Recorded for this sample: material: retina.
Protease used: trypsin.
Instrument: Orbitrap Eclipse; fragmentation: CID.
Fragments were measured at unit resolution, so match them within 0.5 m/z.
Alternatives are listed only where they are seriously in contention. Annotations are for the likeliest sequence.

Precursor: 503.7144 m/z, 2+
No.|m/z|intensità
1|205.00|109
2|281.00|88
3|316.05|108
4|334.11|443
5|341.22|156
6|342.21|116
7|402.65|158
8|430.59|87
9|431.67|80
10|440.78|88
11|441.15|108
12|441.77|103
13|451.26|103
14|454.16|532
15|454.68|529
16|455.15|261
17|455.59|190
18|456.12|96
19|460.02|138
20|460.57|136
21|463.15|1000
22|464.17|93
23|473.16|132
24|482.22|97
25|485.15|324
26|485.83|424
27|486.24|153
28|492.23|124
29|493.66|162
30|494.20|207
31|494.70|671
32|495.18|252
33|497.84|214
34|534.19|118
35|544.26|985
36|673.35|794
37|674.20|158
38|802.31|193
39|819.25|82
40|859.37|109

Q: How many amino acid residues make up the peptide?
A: 9 amino acid residues.

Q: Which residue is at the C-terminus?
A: E = glutamate.

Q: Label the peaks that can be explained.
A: y2 +GE at 205.00; y3 +E at 334.11; y4 +E at 463.15; y5 +A at 534.19; b4 at 473.16; b5 +A at 544.26; b6 +E at 673.35; b7 +E at 802.31; b8 +G at 859.37; y3-H2O at 316.05; precursor-H2O^2 at 494.70; y4 iso1 at 464.17; b6 iso1 at 674.20

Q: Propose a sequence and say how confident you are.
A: ETELAEEGE
Probability correct: 99%

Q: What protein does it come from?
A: Band 4.1-like protein 2 (Epb41l2, O70318), residues 979 to 987.

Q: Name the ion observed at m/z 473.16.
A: For m/z 473.16, the assignment is b4: the first 4 residues (ETEL), charge 1+.

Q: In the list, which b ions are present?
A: b4, b5, b6, b7 and b8.

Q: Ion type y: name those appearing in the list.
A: y2, y3, y4 and y5.